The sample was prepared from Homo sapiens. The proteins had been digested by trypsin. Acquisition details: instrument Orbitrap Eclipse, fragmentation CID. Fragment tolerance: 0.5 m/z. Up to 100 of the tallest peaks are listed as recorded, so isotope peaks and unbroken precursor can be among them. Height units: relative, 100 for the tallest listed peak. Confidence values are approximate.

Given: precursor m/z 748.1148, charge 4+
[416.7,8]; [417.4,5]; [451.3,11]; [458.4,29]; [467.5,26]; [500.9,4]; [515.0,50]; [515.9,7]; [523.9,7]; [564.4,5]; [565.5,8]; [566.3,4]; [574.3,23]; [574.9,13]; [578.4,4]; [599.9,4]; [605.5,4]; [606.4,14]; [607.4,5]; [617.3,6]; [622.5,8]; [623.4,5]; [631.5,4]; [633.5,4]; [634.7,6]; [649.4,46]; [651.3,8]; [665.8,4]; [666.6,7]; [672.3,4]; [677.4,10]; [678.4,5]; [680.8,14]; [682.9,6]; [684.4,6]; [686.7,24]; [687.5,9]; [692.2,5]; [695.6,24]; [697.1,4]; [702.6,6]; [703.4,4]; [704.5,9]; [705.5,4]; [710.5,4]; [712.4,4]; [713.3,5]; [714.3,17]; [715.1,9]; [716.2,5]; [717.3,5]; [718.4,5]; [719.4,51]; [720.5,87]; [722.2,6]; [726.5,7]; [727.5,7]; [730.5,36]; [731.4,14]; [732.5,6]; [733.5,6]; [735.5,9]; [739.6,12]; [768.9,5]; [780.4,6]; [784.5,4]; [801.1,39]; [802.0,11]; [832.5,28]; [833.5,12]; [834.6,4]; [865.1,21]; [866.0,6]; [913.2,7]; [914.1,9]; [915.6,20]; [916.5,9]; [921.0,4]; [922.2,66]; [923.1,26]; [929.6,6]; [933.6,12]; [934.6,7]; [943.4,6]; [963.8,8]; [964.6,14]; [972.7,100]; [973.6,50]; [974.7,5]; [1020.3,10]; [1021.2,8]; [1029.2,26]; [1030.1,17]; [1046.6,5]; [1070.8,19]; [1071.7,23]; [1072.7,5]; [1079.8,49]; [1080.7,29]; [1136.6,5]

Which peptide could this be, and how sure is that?
* [TMTpro]-EGDIITLTNQIDENWYEGMLHGH: 0.99

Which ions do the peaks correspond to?
606.4 = b3, 607.4 = b3 isotope, 651.3 = y6, 686.7 = y11^2 or y17^3, 719.4 = b4, 720.5 = y18^3, 780.4 = y7, 801.1 = y13^2, 832.5 = b5, 833.5 = b5 isotope, 865.1 = y14^2 or b13-18^2, 915.6 = b6-18, 916.5 = b6-18 isotope, 922.2 = y15^2 or b14-18^2, 933.6 = b6, 934.6 = b6 isotope, 943.4 = y8, 972.7 = y16^2, 1029.2 = y17^2, 1046.6 = b7, 1079.8 = y18^2

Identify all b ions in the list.
b3, b4, b5, b6 and b7.

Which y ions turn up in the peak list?
y6, y7, y8, y13, y16, y17 and y18.